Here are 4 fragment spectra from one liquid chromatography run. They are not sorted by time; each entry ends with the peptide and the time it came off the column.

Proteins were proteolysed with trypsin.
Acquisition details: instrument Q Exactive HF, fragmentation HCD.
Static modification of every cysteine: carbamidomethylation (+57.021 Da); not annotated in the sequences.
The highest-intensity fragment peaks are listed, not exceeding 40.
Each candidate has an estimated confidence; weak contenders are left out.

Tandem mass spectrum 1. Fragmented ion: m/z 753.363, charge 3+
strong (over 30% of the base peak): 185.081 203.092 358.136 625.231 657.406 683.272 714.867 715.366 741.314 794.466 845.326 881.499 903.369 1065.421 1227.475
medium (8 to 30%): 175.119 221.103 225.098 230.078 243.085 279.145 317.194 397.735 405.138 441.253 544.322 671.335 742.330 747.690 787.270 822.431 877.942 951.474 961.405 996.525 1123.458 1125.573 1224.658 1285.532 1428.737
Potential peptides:
  NDQDQSKGFIEDSHLNIAAR [0.99]
Matched peaks:
ion	m/z
y1	175.119
y3	317.194
y5	544.322
y6	657.406
y7	794.466
y7²⁺	397.735
y8	881.499
y8²⁺	441.253
y9	996.525
y10	1125.573
b2	230.078
b3	358.136
parent-NH3³⁺	747.690
tR = 37.5 min

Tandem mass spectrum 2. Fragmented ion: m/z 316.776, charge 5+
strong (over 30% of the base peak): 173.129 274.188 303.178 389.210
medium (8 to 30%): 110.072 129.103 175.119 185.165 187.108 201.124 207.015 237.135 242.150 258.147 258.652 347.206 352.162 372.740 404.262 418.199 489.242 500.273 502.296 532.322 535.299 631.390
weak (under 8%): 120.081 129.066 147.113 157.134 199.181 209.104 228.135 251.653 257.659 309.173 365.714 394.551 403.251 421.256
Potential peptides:
  ALDVHAKDLKAN(+0.98)GAR [0.99]
Matched peaks:
ion	m/z
y1	175.119
y3	303.178
y5	489.242
y6²⁺	309.173
y7²⁺	365.714
y11³⁺	394.551
a2	157.134
internal DVH	352.162
imm. H	110.072
tR = 21.1 min

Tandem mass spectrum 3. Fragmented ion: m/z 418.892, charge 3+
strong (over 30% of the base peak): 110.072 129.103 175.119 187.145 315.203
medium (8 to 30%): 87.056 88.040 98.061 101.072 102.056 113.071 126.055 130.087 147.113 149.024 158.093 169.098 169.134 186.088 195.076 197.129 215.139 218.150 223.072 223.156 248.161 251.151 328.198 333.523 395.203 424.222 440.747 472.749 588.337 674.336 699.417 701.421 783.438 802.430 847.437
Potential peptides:
  NAAPVKTQ(+0.98)EPAK [0.95]
Matched peaks:
ion	m/z
y1	147.113
y2	218.150
y3	315.203
y6	674.336
y7	802.430
y9³⁺	333.523
b2	186.088
y1-H2O	129.103
y1-NH3	130.087
a1	87.056
a2	158.093
imm. E	102.056
tR = 13.0 min

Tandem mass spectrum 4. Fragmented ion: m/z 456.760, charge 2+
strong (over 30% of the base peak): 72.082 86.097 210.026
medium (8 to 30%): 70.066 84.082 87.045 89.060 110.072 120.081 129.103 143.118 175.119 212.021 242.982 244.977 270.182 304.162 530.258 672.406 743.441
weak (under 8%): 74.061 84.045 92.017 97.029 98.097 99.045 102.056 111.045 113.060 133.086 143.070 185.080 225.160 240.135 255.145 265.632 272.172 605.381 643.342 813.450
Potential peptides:
  VGLLPQ(+0.98)ER [0.95]
Matched peaks:
ion	m/z
y1	175.119
y2	304.162
y4	530.258
y4²⁺	265.632
y5	643.342
y7	813.450
b3	270.182
a2	129.103
imm. P	70.066
imm. V	72.082
imm. E-H2O	84.045
imm. L/I	86.097
imm. E	102.056
tR = 38.4 min